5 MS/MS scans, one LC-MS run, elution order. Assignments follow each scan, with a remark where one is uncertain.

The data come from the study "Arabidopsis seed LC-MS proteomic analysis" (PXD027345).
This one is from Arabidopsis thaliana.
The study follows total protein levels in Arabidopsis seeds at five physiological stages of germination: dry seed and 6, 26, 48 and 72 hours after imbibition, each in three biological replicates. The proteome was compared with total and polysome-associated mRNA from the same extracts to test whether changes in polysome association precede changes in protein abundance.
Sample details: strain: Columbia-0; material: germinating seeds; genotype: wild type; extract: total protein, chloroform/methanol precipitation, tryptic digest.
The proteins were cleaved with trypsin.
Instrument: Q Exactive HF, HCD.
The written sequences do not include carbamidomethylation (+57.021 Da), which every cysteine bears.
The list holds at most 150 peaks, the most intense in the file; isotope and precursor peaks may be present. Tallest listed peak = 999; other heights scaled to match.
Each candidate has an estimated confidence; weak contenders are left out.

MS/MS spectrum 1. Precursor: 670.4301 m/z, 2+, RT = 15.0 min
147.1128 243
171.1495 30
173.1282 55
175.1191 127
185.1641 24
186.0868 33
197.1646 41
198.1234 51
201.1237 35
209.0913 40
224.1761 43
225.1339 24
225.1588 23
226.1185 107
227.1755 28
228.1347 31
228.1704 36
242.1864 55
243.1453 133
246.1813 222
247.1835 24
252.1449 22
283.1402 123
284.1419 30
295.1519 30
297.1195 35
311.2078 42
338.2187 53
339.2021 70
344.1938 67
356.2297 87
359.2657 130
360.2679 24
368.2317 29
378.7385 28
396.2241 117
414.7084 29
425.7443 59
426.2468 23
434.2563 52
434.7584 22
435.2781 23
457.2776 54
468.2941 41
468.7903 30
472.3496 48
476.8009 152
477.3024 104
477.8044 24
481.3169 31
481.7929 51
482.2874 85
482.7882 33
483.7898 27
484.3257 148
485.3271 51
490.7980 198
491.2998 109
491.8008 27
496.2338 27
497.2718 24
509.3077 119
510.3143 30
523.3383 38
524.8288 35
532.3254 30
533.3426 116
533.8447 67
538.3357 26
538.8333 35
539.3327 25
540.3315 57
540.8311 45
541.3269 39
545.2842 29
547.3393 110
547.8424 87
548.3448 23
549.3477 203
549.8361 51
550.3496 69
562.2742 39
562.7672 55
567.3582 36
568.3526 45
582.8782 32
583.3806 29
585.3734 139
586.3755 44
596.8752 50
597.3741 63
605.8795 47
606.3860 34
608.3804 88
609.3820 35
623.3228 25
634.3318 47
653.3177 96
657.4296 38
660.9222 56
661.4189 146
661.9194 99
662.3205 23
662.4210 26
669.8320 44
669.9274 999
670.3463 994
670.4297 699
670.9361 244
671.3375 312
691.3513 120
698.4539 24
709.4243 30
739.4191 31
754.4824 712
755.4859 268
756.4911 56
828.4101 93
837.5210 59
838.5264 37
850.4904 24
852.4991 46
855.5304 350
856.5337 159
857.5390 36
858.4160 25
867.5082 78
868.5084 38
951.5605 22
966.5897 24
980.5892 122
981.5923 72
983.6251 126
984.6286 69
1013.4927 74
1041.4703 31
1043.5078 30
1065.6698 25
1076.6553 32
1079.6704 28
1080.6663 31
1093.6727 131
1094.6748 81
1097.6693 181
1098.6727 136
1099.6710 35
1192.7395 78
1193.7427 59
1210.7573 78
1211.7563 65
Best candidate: KLNKTPGQILVK picked at isotope +1
Match confidence: 99%
Also possible: nothing close
Fragment assignments: 147.1128 y1, 186.0868 int GQ, 224.1761 b2-H2O, 225.1588 b2-NH3, 227.1755 int IL, 228.1347 int LN, 228.1704 y2-H2O, 242.1864 b2, 243.1453 int NK, 246.1813 y2, 247.1835 y2+i, 283.1402 int PGQ, 284.1419 int PGQ+i, 338.2187 b3-H2O, 339.2021 b3-NH3, 344.1938 int NKT, 356.2297 b3, 359.2657 y3, 360.2679 y3+i, 396.2241 int PGQI, 425.7443 b8-NH3^2, 426.2468 b8-NH3^2+i, 434.2563 b8^2, 434.7584 b8^2+i, 457.2776 int LNKT, 472.3496 y4, 481.7929 b9-H2O^2, 482.2874 b9-NH3^2, 482.7882 b9-NH3^2+i, 484.3257 b4, 485.3271 b4+i, 490.7980 b9^2, 491.2998 b9^2+i, 491.8008 b9^2+2i, 509.3077 int PGQIL, 510.3143 int PGQIL+i, 538.3357 b10-H2O^2, 538.8333 b10-H2O^2+i, 539.3327 b10-H2O^2+2i, 540.3315 y10-H2O^2, 540.8311 y10-H2O^2+i, 547.3393 b10^2, 547.8424 b10^2+i, 548.3448 b10^2+2i, 567.3582 b5-H2O, 585.3734 b5, 586.3755 b5+i, 596.8752 b11^2, 597.3741 b11^2+i, 605.8795 y11^2, 606.3860 y11^2+i, 608.3804 int PGQILV, 609.3820 int PGQILV+i, 657.4296 y6, 660.9222 prec-H2O^2, 661.4189 prec-NH3^2, 661.9194 prec-NH3^2+i, 662.4210 prec-NH3^2+2i, 669.9274 prec^2, 670.4297 prec^2+i, 670.9361 prec^2+2i, 754.4824 y7, 755.4859 y7+i, 756.4911 y7+2i, 837.5210 y8-H2O, 838.5264 y8-H2O+i, 855.5304 y8, 856.5337 y8+i, 857.5390 y8+2i, 867.5082 b8, 868.5084 b8+i, 966.5897 y9-NH3, 980.5892 b9, 981.5923 b9+i, 983.6251 y9, 984.6286 y9+i, 1076.6553 b10-NH3, 1093.6727 b10, 1094.6748 b10+i, 1097.6693 y10, 1098.6727 y10+i, 1099.6710 y10+2i, 1192.7395 b11, 1193.7427 b11+i, 1210.7573 y11, 1211.7563 y11+i

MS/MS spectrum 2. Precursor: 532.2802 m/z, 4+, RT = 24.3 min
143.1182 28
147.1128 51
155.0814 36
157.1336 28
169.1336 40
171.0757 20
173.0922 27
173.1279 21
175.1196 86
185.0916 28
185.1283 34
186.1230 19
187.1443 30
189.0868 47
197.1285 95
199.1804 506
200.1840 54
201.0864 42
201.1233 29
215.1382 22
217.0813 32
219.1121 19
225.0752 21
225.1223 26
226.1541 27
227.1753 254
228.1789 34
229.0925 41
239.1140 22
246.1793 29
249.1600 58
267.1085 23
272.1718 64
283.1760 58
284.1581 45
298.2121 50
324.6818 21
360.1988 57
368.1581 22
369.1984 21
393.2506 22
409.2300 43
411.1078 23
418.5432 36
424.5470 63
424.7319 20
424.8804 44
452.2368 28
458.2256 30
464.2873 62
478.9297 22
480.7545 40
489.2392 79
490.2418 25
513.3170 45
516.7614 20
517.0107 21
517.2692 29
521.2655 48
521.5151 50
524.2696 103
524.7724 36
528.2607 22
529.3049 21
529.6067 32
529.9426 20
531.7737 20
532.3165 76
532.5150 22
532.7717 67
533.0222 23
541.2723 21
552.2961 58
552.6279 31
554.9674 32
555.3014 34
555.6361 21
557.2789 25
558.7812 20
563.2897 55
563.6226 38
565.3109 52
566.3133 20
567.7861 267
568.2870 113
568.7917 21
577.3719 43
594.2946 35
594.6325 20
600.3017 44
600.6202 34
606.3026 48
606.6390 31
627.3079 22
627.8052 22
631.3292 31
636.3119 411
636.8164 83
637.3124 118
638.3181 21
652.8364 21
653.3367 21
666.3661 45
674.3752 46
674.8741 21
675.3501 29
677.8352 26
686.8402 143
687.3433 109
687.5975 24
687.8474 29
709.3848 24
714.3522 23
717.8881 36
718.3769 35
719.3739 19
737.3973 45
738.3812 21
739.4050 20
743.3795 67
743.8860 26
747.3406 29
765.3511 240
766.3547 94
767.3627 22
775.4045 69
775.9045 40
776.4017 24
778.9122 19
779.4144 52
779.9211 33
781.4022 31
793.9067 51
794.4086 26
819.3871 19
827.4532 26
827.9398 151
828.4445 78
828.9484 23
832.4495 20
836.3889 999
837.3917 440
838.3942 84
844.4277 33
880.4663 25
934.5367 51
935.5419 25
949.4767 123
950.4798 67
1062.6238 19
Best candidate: EGYIIDSPKELVDEKHPR picked at isotope +1
Match confidence: 85%
Also possible: nothing close
Fragment assignments: 175.1196 y1, 272.1718 y2, 324.6818 y5-H2O^2, 409.2300 y3, 478.9297 y12^3, 517.2692 y13^3, 554.9674 y14^3, 555.3014 y14^3+i, 555.6361 y14^3+2i, 666.3661 y5, 674.3752 y11^2, 674.8741 y11^2+i, 709.3848 y12-NH3^2, 717.8881 y12^2, 775.4045 y13^2, 775.9045 y13^2+i, 776.4017 y13^2+2i, 781.4022 y6, 880.4663 y7

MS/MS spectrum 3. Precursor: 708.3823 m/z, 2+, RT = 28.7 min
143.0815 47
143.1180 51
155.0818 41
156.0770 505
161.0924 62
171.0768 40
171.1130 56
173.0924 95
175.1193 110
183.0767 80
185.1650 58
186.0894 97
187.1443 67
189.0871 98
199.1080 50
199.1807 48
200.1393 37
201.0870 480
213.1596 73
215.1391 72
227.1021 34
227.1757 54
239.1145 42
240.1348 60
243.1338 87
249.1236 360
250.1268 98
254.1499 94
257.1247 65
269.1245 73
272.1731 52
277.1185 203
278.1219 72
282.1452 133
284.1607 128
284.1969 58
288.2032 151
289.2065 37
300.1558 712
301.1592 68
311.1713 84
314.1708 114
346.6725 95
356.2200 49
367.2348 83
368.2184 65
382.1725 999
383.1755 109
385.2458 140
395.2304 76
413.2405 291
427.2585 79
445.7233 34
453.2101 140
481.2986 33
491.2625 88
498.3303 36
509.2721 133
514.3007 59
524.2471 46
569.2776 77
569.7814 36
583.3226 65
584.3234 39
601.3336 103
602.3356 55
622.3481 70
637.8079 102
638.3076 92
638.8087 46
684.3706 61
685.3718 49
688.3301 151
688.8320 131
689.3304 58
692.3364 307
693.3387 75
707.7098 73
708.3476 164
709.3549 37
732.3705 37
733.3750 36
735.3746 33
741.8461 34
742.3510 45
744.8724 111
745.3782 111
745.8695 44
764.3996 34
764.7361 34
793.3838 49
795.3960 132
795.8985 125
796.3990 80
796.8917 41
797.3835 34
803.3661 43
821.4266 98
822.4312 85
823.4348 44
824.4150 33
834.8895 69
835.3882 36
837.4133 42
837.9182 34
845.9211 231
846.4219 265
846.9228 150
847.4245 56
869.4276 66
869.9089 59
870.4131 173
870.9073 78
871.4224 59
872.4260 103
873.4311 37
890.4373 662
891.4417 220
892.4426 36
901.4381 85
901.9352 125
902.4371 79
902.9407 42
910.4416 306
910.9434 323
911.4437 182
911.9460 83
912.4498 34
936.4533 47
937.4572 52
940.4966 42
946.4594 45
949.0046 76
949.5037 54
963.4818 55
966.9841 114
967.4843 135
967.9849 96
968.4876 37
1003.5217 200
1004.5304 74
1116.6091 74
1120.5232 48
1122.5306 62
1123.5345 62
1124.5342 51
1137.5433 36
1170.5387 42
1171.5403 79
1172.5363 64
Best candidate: AIDLIDEAGSR(cit)VR
Match confidence: 40%
Also possible: nothing close
Fragment assignments: 175.1193 y1, 282.1452 b3-H2O, 300.1558 b3, 301.1592 b3+i, 385.2458 a4, 395.2304 b4-H2O, 413.2405 b4, 445.7233 y8^2, 872.4260 y8-H2O, 873.4311 y8-H2O+i, 890.4373 y8, 891.4417 y8+i, 892.4426 y8+2i, 1003.5217 y9, 1004.5304 y9+i, 1116.6091 y10

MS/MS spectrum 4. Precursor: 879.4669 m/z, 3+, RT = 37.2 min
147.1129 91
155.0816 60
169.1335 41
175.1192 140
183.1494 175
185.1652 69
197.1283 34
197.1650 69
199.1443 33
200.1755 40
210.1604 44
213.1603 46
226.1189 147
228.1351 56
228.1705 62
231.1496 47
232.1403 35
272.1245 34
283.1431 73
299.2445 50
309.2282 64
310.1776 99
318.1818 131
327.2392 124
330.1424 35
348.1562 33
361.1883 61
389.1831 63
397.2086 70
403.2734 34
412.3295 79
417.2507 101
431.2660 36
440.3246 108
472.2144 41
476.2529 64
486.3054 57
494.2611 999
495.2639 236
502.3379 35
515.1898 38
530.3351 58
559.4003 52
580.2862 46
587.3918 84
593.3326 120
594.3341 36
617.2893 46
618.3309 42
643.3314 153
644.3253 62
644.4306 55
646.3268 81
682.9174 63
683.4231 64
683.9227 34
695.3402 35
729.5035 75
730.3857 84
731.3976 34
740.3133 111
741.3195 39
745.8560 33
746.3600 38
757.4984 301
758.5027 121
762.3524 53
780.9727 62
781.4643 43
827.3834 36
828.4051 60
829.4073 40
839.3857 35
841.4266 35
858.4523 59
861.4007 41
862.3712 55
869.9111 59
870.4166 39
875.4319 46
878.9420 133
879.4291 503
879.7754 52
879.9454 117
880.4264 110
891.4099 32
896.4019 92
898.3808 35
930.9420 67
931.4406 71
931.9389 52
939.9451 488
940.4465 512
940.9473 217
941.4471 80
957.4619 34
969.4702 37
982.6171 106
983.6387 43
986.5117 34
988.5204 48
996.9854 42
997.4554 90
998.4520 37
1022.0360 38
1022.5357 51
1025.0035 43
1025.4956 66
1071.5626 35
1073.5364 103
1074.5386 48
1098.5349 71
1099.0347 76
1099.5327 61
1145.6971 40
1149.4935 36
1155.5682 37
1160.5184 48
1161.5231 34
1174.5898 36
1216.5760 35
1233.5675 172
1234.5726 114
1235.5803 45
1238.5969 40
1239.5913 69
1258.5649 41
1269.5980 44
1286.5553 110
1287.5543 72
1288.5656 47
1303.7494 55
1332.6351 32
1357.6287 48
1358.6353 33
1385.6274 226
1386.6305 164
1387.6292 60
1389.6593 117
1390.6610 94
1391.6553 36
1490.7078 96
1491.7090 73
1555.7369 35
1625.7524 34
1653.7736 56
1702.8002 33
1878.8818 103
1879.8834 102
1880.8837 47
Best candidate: KVVIFGLPGAYTGVCSQQHVPSYK picked at isotope +1
Match confidence: 99%
Also possible: nothing close
Fragment assignments: 147.1129 y1, 155.0816 int PG, 169.1335 int VP-CO, 185.1652 int VI-CO, 197.1283 int VP, 199.1443 int VV, 200.1755 a2, 210.1604 b2-H2O, 213.1603 int VI, 226.1189 int PGA, 228.1705 b2, 299.2445 a3, 309.2282 b3-H2O, 310.1776 y2, 318.1818 int IFG, 327.2392 b3, 330.1424 int PSY-H2O, 348.1562 int PSY, 389.1831 int PGAY, 397.2086 y3, 412.3295 a4, 417.2507 int VIFG, 431.2660 int IFGL, 440.3246 b4, 476.2529 y4-H2O, 494.2611 y4, 495.2639 y4+i, 559.4003 a5, 587.3918 b5, 593.3326 y5, 594.3341 y5+i, 617.2893 y10^2, 695.3402 y12^2, 729.5035 a7, 730.3857 y6, 745.8560 y13^2, 746.3600 y13^2+i, 757.4984 b7, 758.5027 b7+i, 827.3834 y14^2, 841.4266 y7-NH3, 858.4523 y7, 891.4099 y16^2, 930.9420 y17-H2O^2, 931.4406 y17-H2O^2+i, 931.9389 y17-H2O^2+2i, 939.9451 y17^2, 940.4465 y17^2+i, 940.9473 y17^2+2i, 941.4471 y17^2+3i, 969.4702 y8-NH3, 982.6171 b10, 986.5117 y8, 1022.0360 b19^2, 1022.5357 b19^2+i, 1025.0035 y19^2, 1071.5626 b20^2, 1073.5364 y9, 1074.5386 y9+i, 1098.5349 y20^2, 1099.0347 y20^2+i, 1099.5327 y20^2+2i, 1233.5675 y10, 1234.5726 y10+i, 1235.5803 y10+2i, 1303.7494 b13, 1332.6351 y11, 1389.6593 y12, 1390.6610 y12+i, 1391.6553 y12+2i, 1490.7078 y13, 1491.7090 y13+i, 1653.7736 y14, 1878.8818 y17, 1879.8834 y17+i, 1880.8837 y17+2i

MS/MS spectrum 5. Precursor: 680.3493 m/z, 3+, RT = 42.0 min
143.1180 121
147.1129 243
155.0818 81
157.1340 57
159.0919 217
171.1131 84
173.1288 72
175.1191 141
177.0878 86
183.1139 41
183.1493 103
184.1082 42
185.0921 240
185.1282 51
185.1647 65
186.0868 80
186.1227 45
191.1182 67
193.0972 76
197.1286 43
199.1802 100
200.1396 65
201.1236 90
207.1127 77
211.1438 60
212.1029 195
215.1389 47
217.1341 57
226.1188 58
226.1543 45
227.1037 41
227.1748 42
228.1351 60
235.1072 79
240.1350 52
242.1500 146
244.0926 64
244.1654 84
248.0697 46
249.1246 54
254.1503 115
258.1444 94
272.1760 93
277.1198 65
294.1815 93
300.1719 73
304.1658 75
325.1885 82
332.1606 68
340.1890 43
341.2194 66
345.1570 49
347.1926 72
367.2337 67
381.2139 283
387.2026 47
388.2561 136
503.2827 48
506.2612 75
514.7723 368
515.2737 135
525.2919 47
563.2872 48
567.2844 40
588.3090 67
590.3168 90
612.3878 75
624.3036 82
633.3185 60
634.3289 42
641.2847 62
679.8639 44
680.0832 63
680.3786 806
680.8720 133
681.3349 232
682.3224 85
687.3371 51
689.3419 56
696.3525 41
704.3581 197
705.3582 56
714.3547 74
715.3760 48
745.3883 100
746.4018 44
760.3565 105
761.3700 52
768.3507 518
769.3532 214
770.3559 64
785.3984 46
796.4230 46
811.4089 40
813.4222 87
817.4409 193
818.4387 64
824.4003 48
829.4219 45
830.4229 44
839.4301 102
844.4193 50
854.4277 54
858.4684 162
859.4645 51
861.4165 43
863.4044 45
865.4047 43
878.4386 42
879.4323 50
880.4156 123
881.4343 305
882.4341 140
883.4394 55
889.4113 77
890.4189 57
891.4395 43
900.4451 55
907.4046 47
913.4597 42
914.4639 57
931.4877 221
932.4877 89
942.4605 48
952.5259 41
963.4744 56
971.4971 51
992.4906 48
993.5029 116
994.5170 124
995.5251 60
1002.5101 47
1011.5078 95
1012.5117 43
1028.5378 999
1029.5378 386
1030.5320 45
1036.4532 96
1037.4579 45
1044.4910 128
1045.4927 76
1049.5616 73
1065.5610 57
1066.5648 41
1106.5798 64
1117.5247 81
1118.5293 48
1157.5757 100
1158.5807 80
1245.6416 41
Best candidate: WKVGDQVCALLSGGGYAEK picked at isotope +1
Match confidence: 90%
Also possible: nothing close
Fragment assignments: 147.1129 y1, 159.0919 Imm-W, 258.1444 y2-H2O, 332.1606 y7-H2O^2, 345.1570 int CAL, 347.1926 y3, 624.3036 y6, 714.3547 b6, 768.3507 y8, 769.3532 y8+i, 770.3559 y8+2i, 813.4222 b7, 881.4343 y9, 882.4341 y9+i, 883.4394 y9+2i, 994.5170 y10, 995.5251 y10+i, 1044.4910 b9, 1045.4927 b9+i, 1065.5610 y11, 1066.5648 y11+i, 1157.5757 b10, 1158.5807 b10+i